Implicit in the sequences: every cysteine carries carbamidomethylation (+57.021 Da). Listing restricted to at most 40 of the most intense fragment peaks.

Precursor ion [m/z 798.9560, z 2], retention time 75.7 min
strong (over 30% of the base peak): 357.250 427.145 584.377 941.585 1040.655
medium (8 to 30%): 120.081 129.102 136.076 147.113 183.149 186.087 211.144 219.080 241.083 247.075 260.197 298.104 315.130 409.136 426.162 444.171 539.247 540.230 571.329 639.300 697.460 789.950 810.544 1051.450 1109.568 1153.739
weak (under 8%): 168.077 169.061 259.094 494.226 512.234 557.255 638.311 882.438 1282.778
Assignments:
* 147.113 = y1 +K
* 260.197 = y2 +L
* 357.250 = y3 +P
* 584.377 = y6 +GGI
* 697.460 = y7 +L
* 810.544 = y8 +L
* 941.585 = y9 +M
* 1040.655 = y10 +V
* 1153.739 = y11 +L
* 1282.778 = y12 +E
* 186.087 = b2 +QG
* 315.130 = b3 +E
* 444.171 = b4 +E
* 557.255 = b5 +L
* 129.102 = y1-H2O
* 168.077 = b2-H2O
* 169.061 = b2-NH3
* 298.104 = b3-NH3
* 426.162 = b4-H2O
* 427.145 = b4-NH3
* 539.247 = b5-H2O
* 540.230 = b5-NH3
* 638.311 = b6-H2O
* 639.300 = b6-NH3
* 882.438 = b8-H2O
* 1109.568 = b11-H2O
* 789.950 = prec-H2O 2+
* 183.149 = IP-CO internal
* 211.144 = IP internal
* 241.083 = EE-H2O internal
* 259.094 = EE internal
Best match: QGEELVMLLGGIPLK
Assignment confidence: firm
Modified residues: none | Intensity explained: 86% | Cleavages seen: 11 of 14 | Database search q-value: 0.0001 | Organism: Dehalobacter restrictus | Stretches of unproven order: Q1-G2, G10-I12

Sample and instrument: Sample species: Dehalobacter restrictus. Protease for the digest: trypsin. Spectra from Orbitrap Exploris 480, fragmentation method HCD.